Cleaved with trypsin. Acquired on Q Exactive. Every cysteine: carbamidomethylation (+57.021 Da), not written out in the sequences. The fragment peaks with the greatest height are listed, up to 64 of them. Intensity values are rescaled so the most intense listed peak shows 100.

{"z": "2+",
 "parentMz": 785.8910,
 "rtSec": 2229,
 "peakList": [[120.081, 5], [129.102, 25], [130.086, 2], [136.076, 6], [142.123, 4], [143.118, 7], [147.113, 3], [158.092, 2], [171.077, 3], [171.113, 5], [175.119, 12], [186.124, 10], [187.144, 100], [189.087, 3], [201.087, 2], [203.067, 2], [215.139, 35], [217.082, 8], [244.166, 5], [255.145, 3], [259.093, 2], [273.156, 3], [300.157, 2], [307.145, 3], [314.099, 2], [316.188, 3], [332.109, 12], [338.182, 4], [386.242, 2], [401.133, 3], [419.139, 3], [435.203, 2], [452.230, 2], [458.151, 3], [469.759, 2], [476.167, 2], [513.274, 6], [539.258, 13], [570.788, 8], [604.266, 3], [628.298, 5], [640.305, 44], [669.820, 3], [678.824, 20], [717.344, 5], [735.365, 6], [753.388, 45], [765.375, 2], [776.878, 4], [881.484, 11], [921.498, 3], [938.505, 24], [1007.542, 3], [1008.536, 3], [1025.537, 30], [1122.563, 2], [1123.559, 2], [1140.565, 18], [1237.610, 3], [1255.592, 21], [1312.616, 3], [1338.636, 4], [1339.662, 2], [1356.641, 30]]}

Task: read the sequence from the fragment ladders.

Neutral precursor mass: 1569.767 Da, from m/z 785.8910 at charge 2+.

y series, read from the C-terminus, starting from water plus a proton (19.018):
y1 175.119: +156.101 = R
y2 338.182: +163.063 = Y
y3 452.230: +114.048 = N
y4 539.258: +87.028 = S
y5 640.305: +101.047 = T
y6 753.388: +113.083 = L/I
y7 881.484: +128.096 = K
y8 938.505: +57.021 = G
y9 1025.537: +87.032 = S
y10 1140.565: +115.028 = D
y11 1255.592: +115.027 = D
y12 1356.641: +101.049 = T
Remaining mass between the last y ion and MH+: 214.13 = maybe L/I + T; order not shown

b ladder from the N-terminus, baseline proton = 1.007:
b2 215.139: +214.132 = maybe L/I + T; order not shown
b3 316.188: +101.049 = T

Together the steps give <214.132>TDDSGKLTSNYR, with each open stretch written as its mass. L = Leu or Ile.

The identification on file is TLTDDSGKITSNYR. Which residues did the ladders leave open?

The gap of 214.132 is TL, calculated 214.132.
The peptide's calculated mass is 1569.763 Da.

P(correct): 99%
Peak assignments:
175.119 → y1
338.182 → y2
452.230 → y3
539.258 → y4
640.305 → y5
753.388 → y6
881.484 → y7
938.505 → y8
469.759 → y8++
1025.537 → y9
513.274 → y9++
1140.565 → y10
570.788 → y10++
1255.592 → y11
628.298 → y11++
1356.641 → y12
678.824 → y12++
735.365 → y13++
215.139 → b2
316.188 → b3
158.092 → y1-NH3
435.203 → y3-NH3
1122.563 → y10-H2O
1338.636 → y12-H2O
669.820 → y12-H2O++
187.144 → a2
776.878 → p-H2O++
171.077 → int TS-H2O
186.124 → int GK
189.087 → int TS
203.067 → int DS
217.082 → int TD
255.145 → int SGK-H2O
273.156 → int SGK
314.099 → int TDD-H2O
332.109 → int TDD
386.242 → int SGKI
419.139 → int TDDS
136.076 → Imm-Y
1123.559 → y10-H2O M+1